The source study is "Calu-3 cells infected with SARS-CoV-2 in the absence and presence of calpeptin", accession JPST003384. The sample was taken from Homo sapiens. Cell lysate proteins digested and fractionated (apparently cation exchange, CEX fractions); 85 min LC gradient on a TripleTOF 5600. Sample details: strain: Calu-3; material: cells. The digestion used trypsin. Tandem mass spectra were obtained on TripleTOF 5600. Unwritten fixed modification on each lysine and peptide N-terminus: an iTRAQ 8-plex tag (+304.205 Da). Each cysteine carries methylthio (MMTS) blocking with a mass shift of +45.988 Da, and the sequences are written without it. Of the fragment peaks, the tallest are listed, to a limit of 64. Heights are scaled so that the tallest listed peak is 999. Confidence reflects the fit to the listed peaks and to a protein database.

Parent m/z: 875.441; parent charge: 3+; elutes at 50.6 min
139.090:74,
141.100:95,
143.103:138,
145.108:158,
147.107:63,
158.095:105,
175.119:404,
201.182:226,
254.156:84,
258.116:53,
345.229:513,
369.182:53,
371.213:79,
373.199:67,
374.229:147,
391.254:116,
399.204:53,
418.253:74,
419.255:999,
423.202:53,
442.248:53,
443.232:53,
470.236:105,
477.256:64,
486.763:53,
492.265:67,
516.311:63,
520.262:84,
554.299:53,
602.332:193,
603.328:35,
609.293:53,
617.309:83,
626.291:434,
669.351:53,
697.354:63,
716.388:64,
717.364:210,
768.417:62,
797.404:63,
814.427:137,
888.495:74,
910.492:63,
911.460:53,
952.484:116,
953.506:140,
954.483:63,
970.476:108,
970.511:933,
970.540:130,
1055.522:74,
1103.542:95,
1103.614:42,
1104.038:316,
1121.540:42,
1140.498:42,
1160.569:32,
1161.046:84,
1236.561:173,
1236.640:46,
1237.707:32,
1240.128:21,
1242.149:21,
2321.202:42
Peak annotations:
175.119 y1
345.229 y3
602.332 y6
717.364 y7
970.511 y9
1103.542 y20^2+
419.255 b1
516.311 b2
888.495 b6
954.483 b14^2+
158.095 y1-NH3
442.248 y4-H2O
443.232 y4-NH3
952.484 y9-H2O
477.256 y9-NH3^2+
391.254 a1
399.204 internal-PPGF
423.202 internal-GFAF
520.262 internal-PGFAF
617.309 internal-PPGFAF
626.291 internal-PRDAAD
Rank 1: NPPGFAFVEFEDPRDAADAVR
Confidence in the match: 90%
Modified residues: only the fixed ones
Formula: C111[13C]7H174N31[15N]O36
Matched intensity: 57%
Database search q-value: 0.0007
Source protein: Serine/arginine-rich splicing factor 3 (SRSF3, P84103)
Protein's organism: Homo sapiens
Measured neutral mass: 2623.301 Da
Order not shown by the fragments: P3-A6, F7-D12, P13-R14, A16-D18, A19-V20